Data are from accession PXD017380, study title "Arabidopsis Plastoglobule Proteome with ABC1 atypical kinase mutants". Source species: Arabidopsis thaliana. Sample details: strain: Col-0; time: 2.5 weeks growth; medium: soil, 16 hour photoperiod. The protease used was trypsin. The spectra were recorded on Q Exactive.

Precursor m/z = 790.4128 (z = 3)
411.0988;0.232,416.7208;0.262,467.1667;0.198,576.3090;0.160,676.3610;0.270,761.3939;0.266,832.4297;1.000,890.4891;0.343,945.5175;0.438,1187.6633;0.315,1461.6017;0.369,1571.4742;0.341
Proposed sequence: (-17.03)-QLHTLANALLEYETLTAEDIK, highly likely, 90%
Modifications: cyclisation to pyroglutamate on the N-terminus | Chemical formula: C106H169N25O36 | Theoretical neutral mass: 2368.2162 Da | Explained intensity: 73% | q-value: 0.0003 | Order taken from the database: Q1-L5, A6-N7, L10-E11, Y12-E13, T14-L15, T16-K21
What each peak is: 416.7208 b8(2+) | 576.3090 b5 | 676.3610 y6 | 761.3939 b7 | 832.4297 b8 | 890.4891 y8 | 945.5175 b9 | 1187.6633 b11